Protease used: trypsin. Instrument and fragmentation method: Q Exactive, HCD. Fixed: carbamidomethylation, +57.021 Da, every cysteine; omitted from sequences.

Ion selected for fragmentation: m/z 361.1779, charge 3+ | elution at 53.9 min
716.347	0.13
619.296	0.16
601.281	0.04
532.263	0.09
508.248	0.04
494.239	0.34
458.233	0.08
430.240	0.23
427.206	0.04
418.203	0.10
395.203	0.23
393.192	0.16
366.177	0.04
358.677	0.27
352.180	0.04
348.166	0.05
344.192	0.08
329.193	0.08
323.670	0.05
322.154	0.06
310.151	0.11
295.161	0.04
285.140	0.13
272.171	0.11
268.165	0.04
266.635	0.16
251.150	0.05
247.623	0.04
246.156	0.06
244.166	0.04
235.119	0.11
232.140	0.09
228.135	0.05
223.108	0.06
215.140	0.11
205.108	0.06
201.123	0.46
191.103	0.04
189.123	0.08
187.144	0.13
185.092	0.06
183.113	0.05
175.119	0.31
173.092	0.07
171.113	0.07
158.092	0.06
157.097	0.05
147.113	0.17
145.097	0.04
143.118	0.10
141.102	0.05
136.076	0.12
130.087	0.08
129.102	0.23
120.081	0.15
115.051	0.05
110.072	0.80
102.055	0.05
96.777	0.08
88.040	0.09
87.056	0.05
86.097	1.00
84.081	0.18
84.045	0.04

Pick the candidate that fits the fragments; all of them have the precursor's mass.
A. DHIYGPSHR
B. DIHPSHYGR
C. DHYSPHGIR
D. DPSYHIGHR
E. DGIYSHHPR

B fits best.

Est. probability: 0.99
Ion assignments:
imm. L/I 86.097
imm. H 110.072
a_2 201.123
y_1 175.119
y_6 2+ 358.677
y_3 395.203
y_5 619.296
y_4 2+ 266.635
y_7 3+ 285.140
y_6 716.347
imm. Y 136.076
y_5 2+ 310.151
HP internal 235.119
y_7-H2O 2+ 418.203
y_2 232.140
y_4 532.263
a_1 88.040
y_1-NH3 158.092
PS internal 185.092
IH internal 251.150
b_3-H2O 348.166
PS-CO internal 157.097
y_7 2+ 427.206
y_5-H2O 601.281
b_3 366.177